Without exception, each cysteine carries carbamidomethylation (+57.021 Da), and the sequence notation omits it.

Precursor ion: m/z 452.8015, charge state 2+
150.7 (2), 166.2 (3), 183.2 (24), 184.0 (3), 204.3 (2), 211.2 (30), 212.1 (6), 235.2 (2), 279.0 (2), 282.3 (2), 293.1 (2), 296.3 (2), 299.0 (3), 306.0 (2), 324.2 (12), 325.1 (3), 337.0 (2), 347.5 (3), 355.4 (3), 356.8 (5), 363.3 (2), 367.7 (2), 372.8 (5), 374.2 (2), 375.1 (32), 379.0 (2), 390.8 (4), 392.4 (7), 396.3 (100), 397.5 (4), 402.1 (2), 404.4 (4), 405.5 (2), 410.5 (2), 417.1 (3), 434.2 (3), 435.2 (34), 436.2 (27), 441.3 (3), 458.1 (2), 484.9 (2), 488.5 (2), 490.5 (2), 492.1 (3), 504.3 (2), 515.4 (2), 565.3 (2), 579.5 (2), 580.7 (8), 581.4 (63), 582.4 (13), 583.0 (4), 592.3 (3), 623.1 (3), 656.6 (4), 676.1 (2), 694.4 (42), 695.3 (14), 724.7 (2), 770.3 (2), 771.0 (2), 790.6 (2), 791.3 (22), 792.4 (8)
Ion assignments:
- a2, 183.2
- b2, 211.2
- a3, 296.3
- b3, 324.2
- y7(2+), 396.3
- y5, 581.4
- y5 isotope, 582.4
- y6, 694.4
- y6 isotope, 695.3
- y7, 791.3
- y7 isotope, 792.4
Peptide: LPLPALFK(+6), probability 95%
Molecular formula: C40[13C]6H75N9O9; Calculated monoisotopic mass: 903.5889 Da; Mass error: -0.5 ppm; Intensity explained: 58%; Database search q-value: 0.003; Protein match: Alpha-2-antiplasmin (Serpinf2, Q61247); Position in protein: 44-51; Order taken from the database: P4-K8

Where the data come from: Source organism: Mus musculus. Conditions of this sample: treatment: pulsed SILAC heavy lysine diet. Proteolytic enzyme: trypsin. How were the ions fragmented? By CID. The fragment scans are low resolution (about ±0.5 m/z).